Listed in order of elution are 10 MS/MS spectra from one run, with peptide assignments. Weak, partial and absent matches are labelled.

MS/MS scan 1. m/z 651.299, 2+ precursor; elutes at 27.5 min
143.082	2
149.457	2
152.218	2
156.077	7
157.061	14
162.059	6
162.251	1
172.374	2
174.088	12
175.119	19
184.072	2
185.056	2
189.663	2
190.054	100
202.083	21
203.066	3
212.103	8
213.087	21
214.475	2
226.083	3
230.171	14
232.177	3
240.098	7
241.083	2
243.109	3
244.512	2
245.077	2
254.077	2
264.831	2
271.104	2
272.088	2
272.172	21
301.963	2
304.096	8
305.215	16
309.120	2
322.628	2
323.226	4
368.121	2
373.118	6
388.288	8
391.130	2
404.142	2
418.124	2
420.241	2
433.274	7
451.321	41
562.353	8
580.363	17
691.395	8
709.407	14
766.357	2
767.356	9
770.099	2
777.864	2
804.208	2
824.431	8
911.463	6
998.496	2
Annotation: {"a1": 162.059, "internal NS-CO": 174.088, "internal NS-H2O": 184.072, "internal SD-H2O": 185.056, "b1": 190.054, "internal NS": 202.083, "internal SD": 203.066, "b2-CH4SO": 240.098, "internal DE": 245.077, "b2": 304.096, "tag ion": 305.215, "b3-H2O": 373.118, "b3": 391.130, "internal NSSD": 404.142, "y1": 451.321, "y2-H2O": 562.353, "y2": 580.363, "y3-H2O": 691.395, "y3": 709.407, "y4": 824.431, "y5": 911.463, "y6": 998.496}
Shortlist: {"[+42.0106]-M[+15.9949]NSSDEEK[+304.2071]": "95%"}
Mods: acetylation on the N-terminus, oxidation on M1 and a TMTpro tag on K8
Chemical formula: C45[13C]7H85N11[15N]2O23S
Bond coverage: 7 of 7

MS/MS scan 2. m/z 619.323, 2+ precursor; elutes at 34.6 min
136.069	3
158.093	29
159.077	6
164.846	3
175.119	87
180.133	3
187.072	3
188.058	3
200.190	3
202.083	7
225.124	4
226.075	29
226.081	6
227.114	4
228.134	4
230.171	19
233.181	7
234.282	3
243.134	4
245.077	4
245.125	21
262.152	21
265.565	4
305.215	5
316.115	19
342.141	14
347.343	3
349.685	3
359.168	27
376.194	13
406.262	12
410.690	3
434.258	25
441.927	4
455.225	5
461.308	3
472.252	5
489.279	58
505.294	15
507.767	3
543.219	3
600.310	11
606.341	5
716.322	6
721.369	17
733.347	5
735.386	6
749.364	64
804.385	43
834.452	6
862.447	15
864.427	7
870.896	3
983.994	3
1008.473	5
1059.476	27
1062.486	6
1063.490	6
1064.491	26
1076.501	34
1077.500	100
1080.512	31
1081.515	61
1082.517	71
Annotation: {"y1-NH3": 158.093, "internal AD-CO": 159.077, "y1": 175.119, "internal AD": 187.072, "internal NS": 202.083, "internal EL-H2O": 225.124, "internal LN": 228.134, "internal EL": 243.134, "internal DE": 245.077, "y2-NH3": 245.125, "y2": 262.152, "tag ion": 305.215, "internal ADE": 316.115, "y3-NH3": 359.168, "y3": 376.194, "a1": 406.262, "b1": 434.258, "y4-NH3": 472.252, "y4": 489.279, "b2": 505.294, "y5-H2O": 600.310, "y6-NH3": 716.322, "a4": 721.369, "y6": 733.347, "b4": 749.364, "y7": 804.385, "a5": 834.452, "b5": 862.447}
Shortlist: {"[+304.2071]-EADELNSR": "90%"}
Mods: a TMTpro tag on the N-terminus
Chemical formula: C44[13C]7H85N13[15N]2O20
Bond coverage: 6 of 7

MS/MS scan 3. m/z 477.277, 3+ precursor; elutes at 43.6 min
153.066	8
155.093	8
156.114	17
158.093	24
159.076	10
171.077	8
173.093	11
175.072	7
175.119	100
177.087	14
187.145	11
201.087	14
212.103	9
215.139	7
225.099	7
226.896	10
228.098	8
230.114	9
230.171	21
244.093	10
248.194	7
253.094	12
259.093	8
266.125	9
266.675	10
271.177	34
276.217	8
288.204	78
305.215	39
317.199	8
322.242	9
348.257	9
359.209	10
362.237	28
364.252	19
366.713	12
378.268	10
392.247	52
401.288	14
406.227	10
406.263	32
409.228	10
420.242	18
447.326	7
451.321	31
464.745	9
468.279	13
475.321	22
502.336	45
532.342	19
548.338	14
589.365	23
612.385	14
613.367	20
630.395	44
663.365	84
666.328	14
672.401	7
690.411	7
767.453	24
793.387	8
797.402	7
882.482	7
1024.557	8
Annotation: {"y1-NH3": 158.093, "y1": 175.119, "internal TI-CO": 187.145, "internal QT-H2O": 212.103, "internal TI": 215.139, "internal DH-CO": 225.099, "internal QT": 230.114, "internal DH": 253.094, "internal HQ": 266.125, "y2-NH3": 271.177, "y2": 288.204, "tag ion": 305.215, "a1": 378.268, "y3": 401.288, "b1": 406.263, "b6(2+)": 464.745, "y4": 502.336, "b3": 548.338, "y5-H2O": 612.385, "y5-NH3": 613.367, "y5": 630.395, "b4": 663.365, "y6": 767.453, "y7": 882.482, "y9": 1024.557}
Shortlist: {"[+304.2071]-TAADHQTILR": "99%"}
Mods: a TMTpro tag on the N-terminus
Chemical formula: C55[13C]7H105N17[15N]2O19
Bond coverage: 8 of 9

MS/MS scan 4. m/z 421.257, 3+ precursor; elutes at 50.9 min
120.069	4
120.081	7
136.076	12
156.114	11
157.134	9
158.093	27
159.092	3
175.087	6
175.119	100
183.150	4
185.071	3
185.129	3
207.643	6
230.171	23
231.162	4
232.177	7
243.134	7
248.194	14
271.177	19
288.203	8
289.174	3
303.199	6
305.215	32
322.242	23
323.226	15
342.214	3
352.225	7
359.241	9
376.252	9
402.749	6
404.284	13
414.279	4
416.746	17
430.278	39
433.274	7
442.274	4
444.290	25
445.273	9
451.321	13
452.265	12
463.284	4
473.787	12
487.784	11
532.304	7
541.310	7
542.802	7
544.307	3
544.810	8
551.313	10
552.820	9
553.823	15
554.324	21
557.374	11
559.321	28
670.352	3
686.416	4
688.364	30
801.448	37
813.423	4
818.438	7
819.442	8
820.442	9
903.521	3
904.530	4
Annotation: {"internal AL-CO": 157.134, "y1-NH3": 158.093, "y1": 175.119, "internal AL": 185.129, "b1(2+)": 231.162, "internal LE": 243.134, "y2-NH3": 271.177, "y2": 288.203, "tag ion": 305.215, "y3-NH3": 342.214, "b3(2+)": 352.225, "y3": 359.241, "b4(2+)": 416.746, "y4": 430.278, "b5(2+)": 452.265, "b6(2+)": 487.784, "y5-H2O": 541.310, "b2-NH3": 557.374, "y5": 559.321, "y6-H2O": 670.352, "b3-NH3": 686.416, "y6": 688.364, "y7": 801.448, "b5": 903.521, "b5 M+1": 904.530}
Shortlist: {"[+304.2071]-RLEEAALR": "98%"}
Mods: a TMTpro tag on the N-terminus
Chemical formula: C48[13C]7H97N15[15N]2O16
Bond coverage: 7 of 7

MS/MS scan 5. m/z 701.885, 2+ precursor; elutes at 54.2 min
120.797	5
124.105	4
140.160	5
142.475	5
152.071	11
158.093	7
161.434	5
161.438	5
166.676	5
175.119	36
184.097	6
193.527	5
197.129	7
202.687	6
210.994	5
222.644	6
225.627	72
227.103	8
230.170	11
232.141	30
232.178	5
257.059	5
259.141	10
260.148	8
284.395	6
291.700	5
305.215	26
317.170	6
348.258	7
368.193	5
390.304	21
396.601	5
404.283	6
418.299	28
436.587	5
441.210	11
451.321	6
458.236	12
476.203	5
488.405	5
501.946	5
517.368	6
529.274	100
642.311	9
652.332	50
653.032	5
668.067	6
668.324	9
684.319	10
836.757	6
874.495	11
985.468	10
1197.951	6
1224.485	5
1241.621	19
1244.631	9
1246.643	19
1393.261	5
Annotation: {"y1-NH3": 158.093, "y1": 175.119, "y2": 232.141, "tag ion": 305.215, "a1": 390.304, "b1": 418.299, "y4-NH3": 441.210, "y4": 458.236, "b2": 517.368, "y5": 529.274, "b6": 874.495, "y10": 985.468}
Shortlist: {"[+304.2071]-IVGGQDAPEGR": "75%"}

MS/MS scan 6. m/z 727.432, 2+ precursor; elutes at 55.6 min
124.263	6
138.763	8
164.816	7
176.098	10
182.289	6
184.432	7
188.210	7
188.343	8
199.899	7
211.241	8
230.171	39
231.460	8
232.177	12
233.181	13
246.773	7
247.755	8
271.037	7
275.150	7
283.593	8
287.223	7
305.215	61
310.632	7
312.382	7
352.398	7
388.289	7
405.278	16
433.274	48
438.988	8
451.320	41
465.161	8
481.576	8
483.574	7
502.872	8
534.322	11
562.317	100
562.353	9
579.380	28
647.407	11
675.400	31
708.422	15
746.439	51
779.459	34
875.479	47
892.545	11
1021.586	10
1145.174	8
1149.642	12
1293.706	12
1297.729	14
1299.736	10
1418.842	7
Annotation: {"tag ion": 305.215, "a1": 405.278, "b1": 433.274, "y1": 451.320, "a2": 534.322, "b2": 562.317, "y2-NH3": 562.353, "y2": 579.380, "a3": 647.407, "b3": 675.400, "y3": 708.422, "b4": 746.439, "y4": 779.459, "b5": 875.479, "y5": 892.545, "y6": 1021.586}
Shortlist: {"[+304.2071]-QELAEQK[+304.2071]": "65%", "[+304.2071]-QEIAEQK[+304.2071]": "25%"}

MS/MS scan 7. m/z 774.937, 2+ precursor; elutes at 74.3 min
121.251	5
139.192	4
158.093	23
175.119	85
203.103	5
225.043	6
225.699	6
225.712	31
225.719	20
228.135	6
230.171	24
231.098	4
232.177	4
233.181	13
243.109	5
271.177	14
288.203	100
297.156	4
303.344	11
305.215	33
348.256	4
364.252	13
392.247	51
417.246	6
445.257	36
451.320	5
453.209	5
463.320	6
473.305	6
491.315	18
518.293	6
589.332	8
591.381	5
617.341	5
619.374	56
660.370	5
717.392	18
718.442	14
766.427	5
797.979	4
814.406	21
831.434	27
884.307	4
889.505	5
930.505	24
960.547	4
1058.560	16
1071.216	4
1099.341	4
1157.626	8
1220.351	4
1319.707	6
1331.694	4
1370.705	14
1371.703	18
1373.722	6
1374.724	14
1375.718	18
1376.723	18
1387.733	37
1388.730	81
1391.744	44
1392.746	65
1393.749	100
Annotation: {"y1-NH3": 158.093, "y1": 175.119, "internal TE-CO": 203.103, "internal VQ": 228.135, "internal TE": 231.098, "internal NGA": 243.109, "y2-NH3": 271.177, "y2": 288.203, "tag ion": 305.215, "a1": 364.252, "b1": 392.247, "y3": 417.246, "a2": 463.320, "b2-H2O": 473.305, "b2": 491.315, "y4": 518.293, "y5": 589.332, "a3": 591.381, "b3": 619.374, "y6": 660.370, "y7": 717.392, "b4": 718.442, "prec-NH3(2+)": 766.427, "y8-NH3": 814.406, "y8": 831.434, "b6": 889.505, "y9": 930.505, "b7": 960.547, "y10": 1058.560, "y11": 1157.626}
Shortlist: {"[+304.2071]-SVQVNGAATELR": "99%"}
Mods: a TMTpro tag on the N-terminus
Chemical formula: C59[13C]7H114N18[15N]2O22
Bond coverage: 11 of 11

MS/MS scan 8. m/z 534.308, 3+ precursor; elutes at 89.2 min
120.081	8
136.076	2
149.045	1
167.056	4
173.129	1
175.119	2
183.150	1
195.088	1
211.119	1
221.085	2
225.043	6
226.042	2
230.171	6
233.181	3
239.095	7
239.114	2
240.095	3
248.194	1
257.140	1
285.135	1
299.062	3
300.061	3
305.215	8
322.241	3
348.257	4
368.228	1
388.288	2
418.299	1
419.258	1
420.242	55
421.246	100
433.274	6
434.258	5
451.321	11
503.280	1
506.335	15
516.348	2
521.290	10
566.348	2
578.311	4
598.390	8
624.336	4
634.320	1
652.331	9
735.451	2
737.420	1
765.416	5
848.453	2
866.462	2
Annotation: {"imm. F": 120.081, "tag ion": 305.215, "y3(2+)": 368.228, "b1": 434.258, "y1": 451.321, "b2-H2O": 503.280, "b2": 521.290, "y2": 598.390, "a3": 624.336, "b3-H2O": 634.320, "b3": 652.331, "y3": 735.451, "a4": 737.420, "b4": 765.416, "b5-H2O": 848.453, "b5": 866.462}
Shortlist: {"[+304.2071]-ESMITHFK[+304.2071]": "95%"}
Mods: a TMTpro tag on the N-terminus and a TMTpro tag on K8
Chemical formula: C60[13C]14H119N13[15N]4O19S
Bond coverage: 7 of 7

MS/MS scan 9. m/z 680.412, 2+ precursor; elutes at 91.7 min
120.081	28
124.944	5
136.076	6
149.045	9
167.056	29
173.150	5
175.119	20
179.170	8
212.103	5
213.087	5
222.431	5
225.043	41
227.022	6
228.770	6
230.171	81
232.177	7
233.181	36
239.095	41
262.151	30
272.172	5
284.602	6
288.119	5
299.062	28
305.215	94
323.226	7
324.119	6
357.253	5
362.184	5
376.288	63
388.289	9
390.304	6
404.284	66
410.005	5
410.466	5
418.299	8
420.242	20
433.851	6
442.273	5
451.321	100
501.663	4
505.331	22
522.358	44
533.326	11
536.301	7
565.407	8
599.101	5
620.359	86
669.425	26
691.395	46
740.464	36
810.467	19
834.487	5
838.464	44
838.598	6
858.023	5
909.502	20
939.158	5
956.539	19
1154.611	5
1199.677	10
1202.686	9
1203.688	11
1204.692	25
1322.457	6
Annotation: {"imm. F": 120.081, "internal TDA": 288.119, "tag ion": 305.215, "a1": 376.288, "b1": 404.284, "y1": 451.321, "b2": 505.331, "y2": 522.358, "b3": 620.359, "y3": 669.425, "b4": 691.395, "y4": 740.464, "a5": 810.467, "b5": 838.464, "b6": 909.502, "y6": 956.539}
Shortlist: {"[+304.2071]-VTDAFAK[+304.2071]": "80%"}

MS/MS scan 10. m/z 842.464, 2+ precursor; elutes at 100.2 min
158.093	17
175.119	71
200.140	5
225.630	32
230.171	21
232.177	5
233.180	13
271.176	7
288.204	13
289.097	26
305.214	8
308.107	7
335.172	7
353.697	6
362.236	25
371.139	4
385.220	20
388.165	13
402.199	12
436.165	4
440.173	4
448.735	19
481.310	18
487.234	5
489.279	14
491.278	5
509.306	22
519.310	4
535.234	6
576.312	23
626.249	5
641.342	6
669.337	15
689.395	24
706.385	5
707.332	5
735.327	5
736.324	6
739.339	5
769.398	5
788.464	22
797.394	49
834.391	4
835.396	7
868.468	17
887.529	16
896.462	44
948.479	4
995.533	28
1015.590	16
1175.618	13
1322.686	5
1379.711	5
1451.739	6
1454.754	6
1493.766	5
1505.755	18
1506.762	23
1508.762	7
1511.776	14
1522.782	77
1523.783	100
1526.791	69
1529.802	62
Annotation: {"y1-NH3": 158.093, "y1": 175.119, "y2-NH3": 271.176, "y2": 288.204, "internal C[+57.0215]Q": 289.097, "tag ion": 305.214, "internal FC[+57.0215]": 308.107, "b1": 362.236, "y3-NH3": 385.220, "internal C[+57.0215]QV": 388.165, "internal ISSN": 402.199, "internal FC[+57.0215]Q": 436.165, "a2": 481.310, "internal C[+57.0215]QVV": 487.234, "y4": 489.279, "b2": 509.306, "internal FC[+57.0215]QV": 535.234, "y5": 576.312, "a3": 641.342, "b3": 669.337, "y6": 689.395, "a4": 769.398, "y7": 788.464, "b4": 797.394, "a5": 868.468, "y8": 887.529, "b5": 896.462, "b6": 995.533, "y9": 1015.590, "y10": 1175.618, "y11": 1322.686}
Shortlist: {"[+304.2071]-GFC[+57.0215]QVVISSNLR": "99%"}
Mods: a TMTpro tag on the N-terminus and carbamidomethylation on C3
Chemical formula: C67[13C]7H123N19[15N]2O21S
Bond coverage: 10 of 11

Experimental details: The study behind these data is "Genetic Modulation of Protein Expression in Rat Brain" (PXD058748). Sample: Rattus norvegicus. Brain proteomes of two parental rat strains and 29 HXB/BXH recombinant inbred strains were profiled by TMT-based proteomics to map genetic regulation of protein expression. Runs are fractions of pooled TMT-labelled samples, so individual strains are mixed within each run. Cleavage enzyme: trypsin. Instrument: Orbitrap Fusion; fragmentation: HCD.